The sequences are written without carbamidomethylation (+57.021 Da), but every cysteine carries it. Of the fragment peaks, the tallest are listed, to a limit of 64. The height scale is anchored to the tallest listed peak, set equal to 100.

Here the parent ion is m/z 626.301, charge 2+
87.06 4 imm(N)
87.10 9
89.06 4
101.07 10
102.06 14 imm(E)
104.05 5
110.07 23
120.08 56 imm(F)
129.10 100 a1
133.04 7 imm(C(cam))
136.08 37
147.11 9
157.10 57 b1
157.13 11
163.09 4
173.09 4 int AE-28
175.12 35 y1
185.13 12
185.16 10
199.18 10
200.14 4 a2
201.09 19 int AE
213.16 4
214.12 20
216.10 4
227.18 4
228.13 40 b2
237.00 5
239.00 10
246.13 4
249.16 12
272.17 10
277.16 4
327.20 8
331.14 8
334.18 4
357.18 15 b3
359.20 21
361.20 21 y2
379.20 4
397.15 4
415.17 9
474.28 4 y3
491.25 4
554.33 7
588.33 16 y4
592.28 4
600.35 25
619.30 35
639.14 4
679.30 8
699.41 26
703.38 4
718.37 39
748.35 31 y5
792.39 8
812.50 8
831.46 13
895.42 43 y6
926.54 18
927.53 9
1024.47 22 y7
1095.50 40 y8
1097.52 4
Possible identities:
1. (carb)-IAEFCNLWR (85%)
2. something else (15%)
Elemental formula: C56H82N16O15S
Share of listed intensity explained: 52%
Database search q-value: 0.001
Protein match: alpha-galactosidase (NEMVEDRAFT_v1g220553, A7T0R0)
Location: 6-14

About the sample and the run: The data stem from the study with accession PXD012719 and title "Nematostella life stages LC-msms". The sample comes from Nematostella vectensis. Enzymatic digestion was performed using trypsin. The instrument used was Q Exactive. Charge deconvolution was applied to those fragments whose charge was readable.